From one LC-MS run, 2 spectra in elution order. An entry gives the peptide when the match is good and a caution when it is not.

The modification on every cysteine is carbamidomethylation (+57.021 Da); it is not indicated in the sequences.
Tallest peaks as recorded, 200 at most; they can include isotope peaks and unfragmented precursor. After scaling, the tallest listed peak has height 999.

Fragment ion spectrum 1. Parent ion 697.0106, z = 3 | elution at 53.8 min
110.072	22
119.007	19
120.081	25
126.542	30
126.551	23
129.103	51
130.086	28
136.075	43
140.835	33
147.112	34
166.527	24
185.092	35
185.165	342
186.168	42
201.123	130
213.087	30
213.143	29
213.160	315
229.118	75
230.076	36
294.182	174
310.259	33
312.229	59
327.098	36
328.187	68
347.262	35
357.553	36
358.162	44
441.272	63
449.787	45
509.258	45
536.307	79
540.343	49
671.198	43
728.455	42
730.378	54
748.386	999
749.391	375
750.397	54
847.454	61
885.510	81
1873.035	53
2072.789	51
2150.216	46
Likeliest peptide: VIVEVEDNNDNVPDLEFK via the M+1 peak (fairly high)
Matched intensity: 81% | Protein's organism: Homo sapiens
Assignments: y1 (147.112), y2 (294.182), y4 (536.307), y6 (748.386), y7 (847.454), b2 (213.160), b3 (312.229), b4 (441.272), b5 (540.343), y1-H2O (129.103), y1-NH3 (130.086), y6-H2O (730.378), a2 (185.165), internal PD-CO (185.092), internal VE-CO (201.123), internal PD (213.087), internal VE (229.118), internal DN (230.076), internal VEV (328.187), internal EVE (358.162), imm(F) (120.081), a2 13C (186.168), y6 13C (749.391), y6 13C2 (750.397)

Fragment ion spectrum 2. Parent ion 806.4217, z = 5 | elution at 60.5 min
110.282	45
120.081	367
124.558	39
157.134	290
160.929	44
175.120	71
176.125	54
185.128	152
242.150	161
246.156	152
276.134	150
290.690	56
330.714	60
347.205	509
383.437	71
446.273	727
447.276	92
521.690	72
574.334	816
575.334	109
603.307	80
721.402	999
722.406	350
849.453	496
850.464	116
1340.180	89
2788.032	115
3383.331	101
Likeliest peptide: ALSSYVSVHAESGKVYALQPLDHEELELLQFQVTAR (low)
Assignments: y1 (175.120), y2 (246.156), y3 (347.205), y4 (446.273), y5 (574.334), y6 (721.402), y7 (849.453), b2 (185.128), b6-H2O (603.307), a2 (157.134), internal LQ (242.150), internal QF (276.134), imm(F) (120.081), y4 13C (447.276), y5 13C (575.334), y6 13C (722.406), y7 13C (850.464)

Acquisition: Taxonomy: Homo sapiens. Enzyme used for proteolysis: trypsin. The peptide ions were fragmented by HCD.